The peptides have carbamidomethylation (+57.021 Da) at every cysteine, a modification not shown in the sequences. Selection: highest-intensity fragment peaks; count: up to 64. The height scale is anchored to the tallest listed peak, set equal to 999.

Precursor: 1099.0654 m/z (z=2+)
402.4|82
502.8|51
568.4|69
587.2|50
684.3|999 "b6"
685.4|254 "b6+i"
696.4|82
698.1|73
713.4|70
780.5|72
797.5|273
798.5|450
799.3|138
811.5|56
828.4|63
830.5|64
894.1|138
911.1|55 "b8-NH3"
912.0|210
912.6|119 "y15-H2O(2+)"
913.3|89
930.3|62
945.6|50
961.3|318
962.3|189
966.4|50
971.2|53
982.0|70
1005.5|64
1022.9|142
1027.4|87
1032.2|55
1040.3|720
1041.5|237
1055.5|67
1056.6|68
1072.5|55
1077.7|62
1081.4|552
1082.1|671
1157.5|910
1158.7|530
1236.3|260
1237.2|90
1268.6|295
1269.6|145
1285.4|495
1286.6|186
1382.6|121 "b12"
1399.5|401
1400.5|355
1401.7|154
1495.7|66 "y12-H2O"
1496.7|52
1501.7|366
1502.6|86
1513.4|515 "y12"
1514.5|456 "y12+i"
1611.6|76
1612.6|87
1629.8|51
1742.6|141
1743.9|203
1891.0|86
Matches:
* AFHITNDEPIPFWTFLSR(+6.02), probability 50%
Neutral mass: 2196.116 Da

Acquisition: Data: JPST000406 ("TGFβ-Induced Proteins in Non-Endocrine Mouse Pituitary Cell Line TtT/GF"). Organism of origin: Mus musculus. Recorded for this sample: strain: TtT/GF; material: cultured cells; silac mix: vehicle (light) and SB431542 TGFβ receptor I inhibitor (heavy); fraction: fraction 15. Enzyme used for proteolysis: trypsin. Instrument = LTQ Orbitrap. Fragment masses are of low resolution, good to about 0.5 m/z.